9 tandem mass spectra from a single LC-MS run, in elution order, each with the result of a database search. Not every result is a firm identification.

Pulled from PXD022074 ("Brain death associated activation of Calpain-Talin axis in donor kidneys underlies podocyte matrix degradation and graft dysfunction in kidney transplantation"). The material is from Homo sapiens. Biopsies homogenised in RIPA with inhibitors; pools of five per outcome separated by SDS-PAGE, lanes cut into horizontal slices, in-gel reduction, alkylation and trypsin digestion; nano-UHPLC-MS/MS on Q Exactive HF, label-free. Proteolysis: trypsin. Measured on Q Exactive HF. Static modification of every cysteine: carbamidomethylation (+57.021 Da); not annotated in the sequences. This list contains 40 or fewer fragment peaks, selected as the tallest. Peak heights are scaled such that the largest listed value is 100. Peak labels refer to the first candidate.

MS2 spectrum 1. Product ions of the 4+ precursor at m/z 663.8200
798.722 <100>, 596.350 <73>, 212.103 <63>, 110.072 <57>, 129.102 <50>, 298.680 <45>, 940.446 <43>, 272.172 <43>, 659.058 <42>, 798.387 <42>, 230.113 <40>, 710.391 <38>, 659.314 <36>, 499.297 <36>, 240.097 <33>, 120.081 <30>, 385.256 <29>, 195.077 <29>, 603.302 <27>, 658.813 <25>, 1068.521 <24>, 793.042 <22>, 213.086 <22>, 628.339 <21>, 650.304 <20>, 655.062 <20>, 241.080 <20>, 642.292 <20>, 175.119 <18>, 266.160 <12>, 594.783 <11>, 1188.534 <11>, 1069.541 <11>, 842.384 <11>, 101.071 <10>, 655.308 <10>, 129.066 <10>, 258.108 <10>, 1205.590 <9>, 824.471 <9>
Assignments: 175.12 [y1], 603.30 [y4], 1068.52 [y9], 240.10 [b2-NH3], 101.07 [a1], 659.06 [parent-H2O^4], 659.31 [parent-NH3^4], 110.07 [imm. H]
Potential peptides:
* QQETQSPTMSPLASPPSSPPHYQR isolated at M+1 - 35%
* QQ[Deamidated]ETQSPTMSPLASPPSSPPHYQR - 15%
* Q[Deamidated]QETQSPTMSPLASPPSSPPHYQR - 5%
Precursor neutral mass: 2651.251 Da (M+1 peak)

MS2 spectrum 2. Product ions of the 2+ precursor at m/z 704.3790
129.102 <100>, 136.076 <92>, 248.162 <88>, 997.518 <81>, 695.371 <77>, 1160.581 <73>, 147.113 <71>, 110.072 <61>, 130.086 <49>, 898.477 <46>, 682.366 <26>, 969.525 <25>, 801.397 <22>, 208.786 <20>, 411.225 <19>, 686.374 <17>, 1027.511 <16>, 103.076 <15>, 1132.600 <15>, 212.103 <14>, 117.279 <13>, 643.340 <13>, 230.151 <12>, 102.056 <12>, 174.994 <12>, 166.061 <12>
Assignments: 147.11 [y1], 248.16 [y2], 411.23 [y3], 643.34 [b5], 898.48 [b8], 997.52 [b9], 1160.58 [b10], 129.10 [y1-H2O], 130.09 [y1-NH3], 230.15 [y2-H2O], 1132.60 [a10], 695.37 [parent-H2O^2], 102.06 [imm. E], 136.08 [imm. Y]
Potential peptides:
* [Acetyl]-TETIRPASVYTK - 40%
Precursor neutral mass: 1406.743 Da

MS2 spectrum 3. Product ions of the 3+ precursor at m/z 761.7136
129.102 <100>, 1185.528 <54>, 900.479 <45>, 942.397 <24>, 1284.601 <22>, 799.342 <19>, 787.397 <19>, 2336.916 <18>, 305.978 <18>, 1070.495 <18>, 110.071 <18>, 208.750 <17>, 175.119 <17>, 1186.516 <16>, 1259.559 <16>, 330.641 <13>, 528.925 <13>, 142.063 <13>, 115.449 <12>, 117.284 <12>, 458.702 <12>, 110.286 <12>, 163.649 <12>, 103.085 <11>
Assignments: 175.12 [y1], 799.34 [y6], 942.40 [y7], 1070.50 [y8], 1185.53 [y9], 1284.60 [y10], 787.40 [b8], 900.48 [b9]
Potential peptides:
* KGGDQTSLLVVDKE[Methyl]TDNMYR - 40%
Precursor neutral mass: 2282.119 Da

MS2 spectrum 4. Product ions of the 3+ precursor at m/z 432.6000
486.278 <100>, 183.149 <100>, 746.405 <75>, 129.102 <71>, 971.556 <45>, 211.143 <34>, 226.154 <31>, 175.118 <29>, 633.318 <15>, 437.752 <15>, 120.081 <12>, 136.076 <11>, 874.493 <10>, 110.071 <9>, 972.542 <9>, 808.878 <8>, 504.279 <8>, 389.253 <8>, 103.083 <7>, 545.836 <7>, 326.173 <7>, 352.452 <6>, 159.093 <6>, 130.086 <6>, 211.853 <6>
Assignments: 175.12 [y1], 389.25 [y3], 504.28 [y4], 633.32 [y5], 746.41 [y6], 874.49 [y7], 437.75 [y7^2], 971.56 [y8], 486.28 [y8^2], 211.14 [b2], 183.15 [a2], 226.15 [int PK]
Potential peptides:
* LPIPKLEDTIR isolated at M+1 - 99%
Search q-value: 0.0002
Protein: Carnitine O-palmitoyltransferase 2, mitochondrial (CPT2, P23786)
Species: Homo sapiens
Precursor neutral mass: 1294.778 Da (M+1 peak)

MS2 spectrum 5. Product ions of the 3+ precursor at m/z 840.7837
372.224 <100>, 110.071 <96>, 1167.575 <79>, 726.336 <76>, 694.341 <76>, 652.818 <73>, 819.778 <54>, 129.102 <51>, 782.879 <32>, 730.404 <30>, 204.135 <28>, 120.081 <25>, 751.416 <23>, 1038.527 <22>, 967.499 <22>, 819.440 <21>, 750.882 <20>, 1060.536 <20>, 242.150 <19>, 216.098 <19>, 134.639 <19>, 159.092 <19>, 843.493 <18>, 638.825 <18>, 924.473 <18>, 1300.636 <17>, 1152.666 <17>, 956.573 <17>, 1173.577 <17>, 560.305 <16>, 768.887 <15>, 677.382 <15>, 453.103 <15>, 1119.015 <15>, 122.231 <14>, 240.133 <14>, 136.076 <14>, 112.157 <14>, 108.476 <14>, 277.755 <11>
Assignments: 204.14 [y2], 372.22 [y4], 560.31 [y6], 730.40 [y8], 843.49 [y9], 956.57 [y10], 677.38 [y13^2], 967.50 [b8], 1038.53 [b9], 1167.58 [b10], 652.82 [b11^2], 726.34 [b12^2], 782.88 [b13^2], 924.47 [b16^2], 129.10 [y1-H2O], 819.44 [parent-CH4SO^3], 110.07 [imm. H], 159.09 [imm. W], 819.78 [parent-CH4SO^3 13C]
Potential peptides:
* [Delta:H(2)C(2)]-LARDEGWLAEHM[Oxidation]LILGITSPAGK - 45%
Precursor neutral mass: 2519.329 Da

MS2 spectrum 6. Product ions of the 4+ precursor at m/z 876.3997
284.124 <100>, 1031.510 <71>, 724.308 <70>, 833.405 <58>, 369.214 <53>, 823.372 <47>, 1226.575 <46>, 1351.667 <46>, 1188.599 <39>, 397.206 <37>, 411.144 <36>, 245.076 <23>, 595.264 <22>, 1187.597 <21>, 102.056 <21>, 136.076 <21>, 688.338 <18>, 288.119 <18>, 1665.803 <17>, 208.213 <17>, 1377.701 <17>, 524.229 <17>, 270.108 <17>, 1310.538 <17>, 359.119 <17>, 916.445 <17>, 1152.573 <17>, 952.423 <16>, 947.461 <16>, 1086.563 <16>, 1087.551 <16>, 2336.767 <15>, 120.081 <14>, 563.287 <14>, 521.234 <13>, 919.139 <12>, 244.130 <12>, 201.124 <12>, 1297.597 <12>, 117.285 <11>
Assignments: 521.23 [y4], 1226.58 [y10], 1297.60 [y11], 1665.80 [y15], 833.41 [y15^2], 947.46 [y17^2], 1031.51 [y19^2], 411.14 [b3], 524.23 [b4], 595.26 [b5], 724.31 [b6], 823.37 [b7], 952.42 [b8], 1310.54 [b11], 201.12 [int SL], 244.13 [int KD], 245.08 [int DE], 284.12 [int PAD], 359.12 [int END], 369.21 [int PSLA], 397.21 [int PADL], 102.06 [imm. E], 120.08 [imm. F]
Potential peptides:
* [Delta:H(2)C(2)]-SHCIAEVENDEMPADLPSLAADFVESKDVCK - 40%
Precursor neutral mass: 3501.570 Da

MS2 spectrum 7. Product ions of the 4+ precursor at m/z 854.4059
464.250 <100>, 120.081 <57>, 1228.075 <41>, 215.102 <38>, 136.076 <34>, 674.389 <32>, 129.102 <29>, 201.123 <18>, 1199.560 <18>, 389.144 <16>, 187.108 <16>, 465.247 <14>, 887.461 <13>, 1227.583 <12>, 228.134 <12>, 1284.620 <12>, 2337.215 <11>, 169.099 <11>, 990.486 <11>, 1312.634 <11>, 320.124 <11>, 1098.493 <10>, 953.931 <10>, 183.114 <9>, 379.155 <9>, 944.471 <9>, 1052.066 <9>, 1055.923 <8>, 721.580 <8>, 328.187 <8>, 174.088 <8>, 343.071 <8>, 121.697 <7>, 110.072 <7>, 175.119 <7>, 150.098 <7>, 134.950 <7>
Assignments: 464.25 [y4], 674.39 [y6], 887.46 [y15^2], 1227.58 [y20^2], 215.10 [b2], 328.19 [b3], 129.10 [y1-H2O], 187.11 [a2], 228.13 [int LN], 320.12 [int N[Deamidated]GF], 110.07 [imm. H], 120.08 [imm. F], 136.08 [imm. Y]
Potential peptides:
* VDLNSN[Deamidated]GFICDYELHELFKEANMPLPGYK - 40%
* VDLN[Deamidated]SNGFICDYELHELFKEANMPLPGYK - 10%
* VDLNSNGFICDYELHELFKEANMPLPGYK isolated at M+1 - 5%
Precursor neutral mass: 3413.594 Da

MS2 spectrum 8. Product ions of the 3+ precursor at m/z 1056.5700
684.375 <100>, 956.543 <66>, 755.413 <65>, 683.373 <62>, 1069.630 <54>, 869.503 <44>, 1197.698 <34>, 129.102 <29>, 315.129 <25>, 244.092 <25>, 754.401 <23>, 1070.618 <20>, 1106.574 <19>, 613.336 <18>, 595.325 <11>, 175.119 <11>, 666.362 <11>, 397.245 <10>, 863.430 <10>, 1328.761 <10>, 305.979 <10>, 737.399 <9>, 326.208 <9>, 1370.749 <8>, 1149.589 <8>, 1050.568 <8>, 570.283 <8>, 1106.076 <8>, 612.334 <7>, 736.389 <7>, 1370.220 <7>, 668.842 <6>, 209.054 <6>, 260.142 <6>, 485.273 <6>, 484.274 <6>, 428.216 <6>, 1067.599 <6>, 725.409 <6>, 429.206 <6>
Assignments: 175.12 [y1], 869.50 [y7], 956.54 [y8], 1069.63 [y9], 1197.70 [y10], 1328.76 [y11], 1050.57 [y18^2], 244.09 [b2], 315.13 [b3], 428.22 [b4], 570.28 [b6], 683.37 [b7], 1067.60 [b10], 863.43 [b16^2], 1106.08 [b20^2], 1149.59 [b21^2], 1106.57 [b11-H2O], 668.84 [b13-H2O^2], 260.14 [int MK], 684.38 [b7 13C]
Potential peptides:
* NEALAALLRDGETLEELMKLSPEELLLR isolated at M+1 - 90%
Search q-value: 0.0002
Protein: Plastin-3 (PLS3, P13797)
Species: Homo sapiens
Precursor neutral mass: 3166.688 Da (M+1 peak)

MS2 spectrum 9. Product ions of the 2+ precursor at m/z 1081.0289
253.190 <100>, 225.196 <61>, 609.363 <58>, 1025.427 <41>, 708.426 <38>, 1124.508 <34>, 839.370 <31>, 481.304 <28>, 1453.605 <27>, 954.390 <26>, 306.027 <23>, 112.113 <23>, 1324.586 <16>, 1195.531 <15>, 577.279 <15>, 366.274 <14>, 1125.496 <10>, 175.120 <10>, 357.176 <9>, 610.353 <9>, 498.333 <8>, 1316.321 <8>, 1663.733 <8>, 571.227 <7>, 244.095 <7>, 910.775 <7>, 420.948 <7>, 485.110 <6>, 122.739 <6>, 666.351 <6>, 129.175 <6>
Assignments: 175.12 [y1], 577.28 [y4], 839.37 [y6], 954.39 [y7], 1025.43 [y8], 1124.51 [y9], 1195.53 [y10], 1324.59 [y11], 1453.61 [y12], 253.19 [b2], 366.27 [b3], 481.30 [b4], 609.36 [b5], 708.43 [b6], 1663.73 [y14-NH3], 112.11 [a1], 225.20 [a2], 244.10 [int DQ], 357.18 [int LDQ]
Potential peptides:
* [Delta:H(2)C(2)]-ILLDQVEEAVADFDECIR - 90%
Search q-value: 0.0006
Protein: Mitochondrial import receptor subunit TOM70 (TOMM70, O94826)
Species: Homo sapiens
Precursor neutral mass: 2160.043 Da